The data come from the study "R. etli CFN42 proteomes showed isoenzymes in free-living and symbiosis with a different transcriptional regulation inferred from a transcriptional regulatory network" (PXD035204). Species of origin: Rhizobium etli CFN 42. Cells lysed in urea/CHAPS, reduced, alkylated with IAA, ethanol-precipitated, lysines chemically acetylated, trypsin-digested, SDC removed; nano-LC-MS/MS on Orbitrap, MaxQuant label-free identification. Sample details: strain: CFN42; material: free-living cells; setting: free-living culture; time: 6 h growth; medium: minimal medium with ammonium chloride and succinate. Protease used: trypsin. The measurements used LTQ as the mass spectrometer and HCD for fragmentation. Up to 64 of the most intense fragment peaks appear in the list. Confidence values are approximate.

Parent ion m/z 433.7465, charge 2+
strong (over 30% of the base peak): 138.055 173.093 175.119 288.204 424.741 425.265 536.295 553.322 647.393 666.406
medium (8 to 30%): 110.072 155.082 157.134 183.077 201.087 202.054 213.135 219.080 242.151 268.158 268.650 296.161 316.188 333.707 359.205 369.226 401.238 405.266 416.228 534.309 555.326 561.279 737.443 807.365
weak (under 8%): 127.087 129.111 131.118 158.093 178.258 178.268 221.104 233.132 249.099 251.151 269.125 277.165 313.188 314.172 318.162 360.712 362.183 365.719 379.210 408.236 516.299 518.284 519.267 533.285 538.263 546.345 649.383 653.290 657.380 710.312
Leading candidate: EALQHIR
P(correct): 0.99
Precursor error: +1.7 ppm | Matched intensity: 63% | Backbone bonds with an ion: 6 of 6 | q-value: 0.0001 | Protein match: Nod transcriptional regulator protein, LysR family (RHE_PD00318, Q8KKQ0) | Protein positions: 75-81 | Neutral mass: 865.478 Da
Ion assignments: 110.072 -> H immonium, 158.093 -> y1-NH3, 173.093 -> a2, 175.119 -> y1, 183.077 -> b2-H2O, 201.087 -> b2, 242.151 -> LQ internal, 251.151 -> HI internal, 268.650 -> y4-NH3^2, 277.165 -> y4^2, 288.204 -> y2, 296.161 -> b3-H2O, 313.188 -> ALQ internal, 314.172 -> b3, 333.707 -> y5^2, 360.712 -> y6-NH3^2, 369.226 -> y6^2, 379.210 -> LQH internal, 408.236 -> y3-NH3, 424.741 -> parent-H2O^2, 425.265 -> y3, 536.295 -> y4-NH3, 553.322 -> y4, 561.279 -> b5-H2O, 649.383 -> y5-NH3, 666.406 -> y5, 737.443 -> y6